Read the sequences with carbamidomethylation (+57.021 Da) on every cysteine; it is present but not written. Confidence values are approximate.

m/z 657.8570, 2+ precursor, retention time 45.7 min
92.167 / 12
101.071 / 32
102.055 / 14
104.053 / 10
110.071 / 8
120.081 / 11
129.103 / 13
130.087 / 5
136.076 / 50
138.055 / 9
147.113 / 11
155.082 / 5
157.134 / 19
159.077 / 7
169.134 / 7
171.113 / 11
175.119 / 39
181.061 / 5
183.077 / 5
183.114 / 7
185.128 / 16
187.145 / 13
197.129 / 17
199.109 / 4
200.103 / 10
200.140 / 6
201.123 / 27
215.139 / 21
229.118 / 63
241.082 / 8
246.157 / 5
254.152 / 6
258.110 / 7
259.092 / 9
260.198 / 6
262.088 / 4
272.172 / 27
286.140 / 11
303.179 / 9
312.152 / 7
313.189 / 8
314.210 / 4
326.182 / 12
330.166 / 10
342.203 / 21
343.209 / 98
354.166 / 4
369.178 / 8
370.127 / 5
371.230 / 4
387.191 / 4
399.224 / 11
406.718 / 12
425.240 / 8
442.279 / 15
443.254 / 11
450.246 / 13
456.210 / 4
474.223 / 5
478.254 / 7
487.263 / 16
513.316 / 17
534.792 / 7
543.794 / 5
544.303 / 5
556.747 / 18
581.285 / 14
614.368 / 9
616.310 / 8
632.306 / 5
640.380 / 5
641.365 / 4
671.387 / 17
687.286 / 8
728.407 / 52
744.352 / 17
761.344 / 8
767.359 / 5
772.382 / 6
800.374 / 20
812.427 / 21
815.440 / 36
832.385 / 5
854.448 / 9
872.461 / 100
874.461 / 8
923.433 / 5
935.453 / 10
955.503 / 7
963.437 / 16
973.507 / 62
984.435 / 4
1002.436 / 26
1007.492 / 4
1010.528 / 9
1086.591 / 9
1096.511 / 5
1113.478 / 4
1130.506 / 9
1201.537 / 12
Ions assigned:
| m/z | ion |
|---|---|
| 159.077 | TG internal |
| 169.134 | VP-CO internal |
| 171.113 | AV internal |
| 175.119 | y1 |
| 187.145 | LT-CO internal |
| 197.129 | VP internal |
| 201.123 | a2 |
| 215.139 | LT internal |
| 229.118 | b2 |
| 246.157 | y2 |
| 314.210 | a3 |
| 326.182 | y3-NH3 |
| 330.166 | DLT internal |
| 342.203 | b3 |
| 343.209 | y3 |
| 387.191 | DLTG internal |
| 425.240 | b4-H2O |
| 442.279 | y4 |
| 443.254 | b4 |
| 478.254 | y11-H2O²⁺ |
| 487.263 | y11²⁺ |
| 513.316 | y5 |
| 534.792 | y12-H2O²⁺ |
| 543.794 | y12²⁺ |
| 614.368 | y6 |
| 671.387 | y7 |
| 728.407 | y8 |
| 815.440 | y9 |
| 854.448 | y10-H2O |
| 872.461 | y10 |
| 955.503 | y11-H2O |
| 973.507 | y11 |
| 1086.591 | y12 |
Possible sequences:
  LDLTGSGGTAVPAR	99%
Mods: none
Molecular formula: C55H95N17O20
Calculated monoisotopic mass: 1313.6939 Da
Intensity explained: 52%
Cleavages seen: 12 of 13
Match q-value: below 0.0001
From protein: Heat shock 70 kDa protein 12A (Hspa12a, Q8K0U4)
Position in protein: 626-639
Organism: Mus musculus
Observed mass: 1313.699 Da

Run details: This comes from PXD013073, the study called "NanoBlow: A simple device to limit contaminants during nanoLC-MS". The biological material was derived from Mus musculus. Experimental condition: material: brain tryptic digest; dose: 100 ng peptide injected. The digest was prepared with trypsin. Instrument: Q Exactive, HCD.